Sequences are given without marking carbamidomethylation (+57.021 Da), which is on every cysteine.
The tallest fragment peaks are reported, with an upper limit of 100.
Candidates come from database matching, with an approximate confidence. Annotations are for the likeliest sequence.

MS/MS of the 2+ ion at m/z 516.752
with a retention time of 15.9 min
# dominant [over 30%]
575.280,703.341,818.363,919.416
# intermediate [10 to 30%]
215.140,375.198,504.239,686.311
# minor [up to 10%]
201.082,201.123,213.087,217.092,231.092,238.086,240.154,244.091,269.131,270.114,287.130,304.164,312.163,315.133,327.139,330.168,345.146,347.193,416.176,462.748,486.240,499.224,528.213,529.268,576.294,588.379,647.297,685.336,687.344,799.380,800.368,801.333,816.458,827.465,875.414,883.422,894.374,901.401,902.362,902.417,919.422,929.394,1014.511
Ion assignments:
304.164	y2+ +ER
375.198	y3+ +A
504.239	y4+ +E
575.280	y5+ +A
703.341	y6+ +Q
818.363	y7+ +D
919.416	y8+ +T
215.140	b2+ +IT
330.168	b3+ +D
529.268	b5+ +QA
287.130	y2-NH3+
486.240	y4-H2O+
685.336	y6-H2O+
686.311	y6-NH3+
800.368	y7-H2O+
801.333	y7-NH3+
901.401	y8-H2O+
312.163	b3-H2O+
315.133	int DQA
Best candidate: ITDQAEAER (almost certain)
Modified residues: none
Chemical formula: C41H69N13O18
Calculated monoisotopic mass: 1031.4884 Da
Share of listed intensity explained: 81%
Bond coverage: 7 of 8
Order not shown by the fragments: E8-R9

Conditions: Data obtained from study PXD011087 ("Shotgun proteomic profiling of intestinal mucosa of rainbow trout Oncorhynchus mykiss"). The biological material was derived from Oncorhynchus mykiss. Recorded for this sample: material: posterior intestinal mucosa; treatment: Yersinia ruckeri biotype 2 (A7959-11) bath exposure; time: 3 days post exposure; extract: FASP tryptic digest. Enzymatic digestion was performed using trypsin. Mass spectrometer used: TripleTOF 5600.